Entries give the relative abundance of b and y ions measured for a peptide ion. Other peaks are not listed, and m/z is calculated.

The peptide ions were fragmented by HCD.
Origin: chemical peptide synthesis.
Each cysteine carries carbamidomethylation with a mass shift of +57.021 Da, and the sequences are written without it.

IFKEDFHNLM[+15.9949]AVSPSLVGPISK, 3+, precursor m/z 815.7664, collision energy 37
147.11   0.17 <y1>
234.14   0.58 <y2>
251.16   0.06 <y5^2>
261.16   0.11 <b2>
347.23   0.05 <y3>
444.28   0.47 <y4>
459.23   0.06 <b7^2>
501.30   1.00 <y5>
516.25   0.29 <b8^2>
518.30   0.09 <b4>
572.79   0.09 <b9^2>
600.37   0.32 <y6>
633.32   0.06 <b5>
646.31   0.07 <b10^2>
681.83   0.05 <b11^2>
713.46   0.13 <y7>
800.49   0.21 <y8>
897.54   0.33 <y9>
984.57   0.32 <y10>
1031.49   0.12 <b8>
1083.64   0.07 <y11>
1144.58   0.07 <b9>
1154.68   0.07 <y12>

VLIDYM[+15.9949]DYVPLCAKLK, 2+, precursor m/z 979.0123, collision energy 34
147.11   0.05 <y1>
213.16   0.53 <b2>
260.20   0.08 <y2>
326.24   0.03 <b3>
388.29   0.10 <y3>
441.27   0.09 <b4>
459.33   0.10 <y4>
604.33   0.02 <b5>
619.36   0.15 <y5>
677.35   0.01 <y11^2>
732.44   0.03 <y6>
758.88   0.01 <y12^2>
816.39   0.01 <y13^2>
829.50   1.00 <y7>
866.40   0.03 <b7>
928.56   0.17 <y8>
1091.63   0.11 <y9>
1206.66   0.13 <y10>
1353.69   0.03 <y11>
1516.75   0.01 <y12>
1631.78   0.03 <y13>

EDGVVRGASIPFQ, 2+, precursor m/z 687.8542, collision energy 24
147.08   0.23 <y1>
245.08   0.01 <b2>
294.14   0.05 <y2>
302.10   0.01 <b3>
391.20   1.00 <y3>
401.17   0.01 <b4>
436.22   0.01 <b9^2>
492.76   0.01 <b10^2>
500.24   0.01 <b5>
504.28   0.02 <y4>
541.29   0.03 <b11^2>
565.82   0.01 <y11^2>
591.31   0.01 <y5>
614.82   0.01 <b12^2>
623.33   0.01 <y12^2>
656.34   0.01 <b6>
713.36   0.01 <b7>
719.37   0.01 <y7>
784.39   0.01 <b8>
871.43   0.01 <b9>
875.47   0.01 <y8>
974.54   0.01 <y9>
984.51   0.39 <b10>
1073.61   0.01 <y10>
1081.56   0.01 <b11>
1130.63   0.01 <y11>
1228.63   0.06 <b12>

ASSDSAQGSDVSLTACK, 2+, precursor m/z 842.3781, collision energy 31
147.11   0.07 <y1>
159.08   0.16 <b2>
246.11   0.02 <b3>
307.14   0.31 <y2>
361.14   0.18 <b4>
378.18   0.33 <y3>
448.17   0.16 <b5>
479.23   0.48 <y4>
519.20   0.13 <b6>
583.28   0.03 <y11^2>
592.31   0.17 <y5>
647.26   0.08 <b7>
679.34   0.45 <y6>
704.28   0.03 <b8>
763.34   0.01 <y15^2>
778.41   0.18 <y7>
791.32   0.01 <b9>
893.44   0.19 <y8>
906.34   0.02 <b10>
980.47   0.24 <y9>
1005.41   0.02 <b11>
1037.49   1.00 <y10>
1165.55   0.33 <y11>
1236.59   0.25 <y12>
1306.58   0.02 <b14>
1323.62   0.13 <y13>
1438.65   0.05 <y14>

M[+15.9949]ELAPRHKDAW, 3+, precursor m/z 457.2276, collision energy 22
205.10   0.10 <y1>
276.13   0.05 <y2>
277.09   0.14 <b2>
357.68   0.01 <b6^2>
390.17   0.08 <b3>
391.16   0.01 <y3>
455.24   0.22 <y7^2>
461.21   0.01 <b4>
490.26   0.02 <b8^2>
490.76   0.50 <y8^2>
519.26   0.01 <y4>
547.30   1.00 <y9^2>
583.29   0.11 <b10^2>
611.82   0.32 <y10^2>
656.32   0.02 <y5>

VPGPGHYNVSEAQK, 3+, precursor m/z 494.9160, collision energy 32
147.11   0.35 <y1>
197.13   0.14 <b2>
254.15   0.05 <b3>
275.17   0.09 <y2>
346.21   0.11 <y3>
411.70   0.19 <b8^2>
461.23   0.08 <b9^2>
475.25   0.15 <y4>
504.75   0.04 <b10^2>
538.26   0.15 <y9^2>
562.28   0.35 <y5>
566.77   0.09 <y10^2>
615.30   0.58 <y11^2>
643.81   1.00 <y12^2>
661.35   0.15 <y6>
692.34   0.94 <y13^2>
775.39   0.19 <y7>
822.39   0.11 <b8>
938.46   0.11 <y8>